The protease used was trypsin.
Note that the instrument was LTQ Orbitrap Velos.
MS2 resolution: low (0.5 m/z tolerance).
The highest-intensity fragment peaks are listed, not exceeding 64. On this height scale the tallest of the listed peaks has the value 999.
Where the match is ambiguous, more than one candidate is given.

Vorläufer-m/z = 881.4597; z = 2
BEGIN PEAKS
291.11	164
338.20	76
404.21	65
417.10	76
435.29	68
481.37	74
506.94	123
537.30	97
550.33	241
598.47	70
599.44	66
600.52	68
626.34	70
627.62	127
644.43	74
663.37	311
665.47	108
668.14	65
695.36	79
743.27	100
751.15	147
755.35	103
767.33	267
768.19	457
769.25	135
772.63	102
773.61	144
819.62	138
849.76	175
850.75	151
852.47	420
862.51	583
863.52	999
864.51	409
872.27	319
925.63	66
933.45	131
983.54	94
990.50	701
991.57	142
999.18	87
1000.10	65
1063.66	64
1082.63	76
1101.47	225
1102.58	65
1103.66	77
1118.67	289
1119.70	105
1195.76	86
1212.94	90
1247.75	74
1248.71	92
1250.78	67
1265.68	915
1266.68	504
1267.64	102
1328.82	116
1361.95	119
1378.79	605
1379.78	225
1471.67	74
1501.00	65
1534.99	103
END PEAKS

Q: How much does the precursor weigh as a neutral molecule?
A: 1760.905 Da = 2 × (m/z − 1.00728).

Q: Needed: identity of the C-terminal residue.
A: It is lysine (K).

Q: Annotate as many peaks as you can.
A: y3 +GSK at 291.11 | y5 +GS at 435.29 | y6 +D at 550.33 | y7 +I at 663.37 | y9 +GV at 819.62 | y10 +N at 933.45 | y11 +G at 990.50 | y12 +Q at 1118.67 | y13 +F at 1265.68 | y14 +L at 1378.79 | y16 +GV at 1534.99 | y16 2+ at 768.19 | b6 at 644.43 | b7 +Q at 772.63 | b12 at 1212.94 | b15 +DGS at 1471.67 | y13-H2O at 1247.75 | y13-NH3 at 1248.71 | b6-H2O at 626.34 | b7-NH3 at 755.35 | b9-H2O at 925.63 | b10-NH3 at 983.54 | b11-NH3 at 1082.63 | b12-NH3 at 1195.76 | parent-H2O 2+ at 872.27 | y11 iso1 at 991.57 | y12 iso1 at 1119.70 | y13 iso1 at 1266.68 | y14 iso1 at 1379.78

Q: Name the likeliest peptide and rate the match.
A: LNGVLFQGNGVIDGSGSK (confident)

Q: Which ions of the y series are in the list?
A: y3, y5, y6, y7, y9, y10, y11, y12, y13, y14 and y16.

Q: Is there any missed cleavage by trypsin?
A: The peptide contains none.